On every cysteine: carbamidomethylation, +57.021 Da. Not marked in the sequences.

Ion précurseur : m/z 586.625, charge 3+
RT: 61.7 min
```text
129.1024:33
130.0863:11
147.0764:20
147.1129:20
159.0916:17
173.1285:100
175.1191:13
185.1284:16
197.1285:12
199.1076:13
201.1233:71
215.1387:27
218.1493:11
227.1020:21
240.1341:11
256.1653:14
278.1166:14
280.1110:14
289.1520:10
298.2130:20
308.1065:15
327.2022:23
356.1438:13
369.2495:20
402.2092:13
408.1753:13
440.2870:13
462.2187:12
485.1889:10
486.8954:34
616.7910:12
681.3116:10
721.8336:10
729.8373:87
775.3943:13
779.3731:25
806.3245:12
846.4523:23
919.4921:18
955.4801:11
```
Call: SIVPEEEQAANKGEEK
Estimated confidence: 0.90
PTMs: none
Elemental formula: C73H120N20O30
Calculated mass: 1756.8479 Da
Stretches of unproven order: S1-I2, E6-A9, A10-K12, G13-E15
Explained peaks: {"y1-H2O": 129.1024, "y1-NH3": 130.0863, "y1": 147.1129, "a2": 173.1285, "internal-VP": 197.1285, "internal-PE-CO": 199.1076, "b2": 201.1233, "internal-PE": 227.1020, "internal-PEE": 356.1438, "y4": 462.2187, "internal-PEEE": 485.1889, "y13(3+)": 486.8954, "y11(2+)": 616.7910, "y12(2+)": 681.3116, "y13(2+)": 729.8373, "y7": 775.3943, "y14(2+)": 779.3731}

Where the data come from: Sample source (organism): Homo sapiens. Sample details: material: peripheral blood mononuclear cell nuclear extract; treatment: none (nuclear proteome); extract: nuclear extract, FASP digest; method: label-free, UPS2 spike-in. Precursor fragmentation: HCD.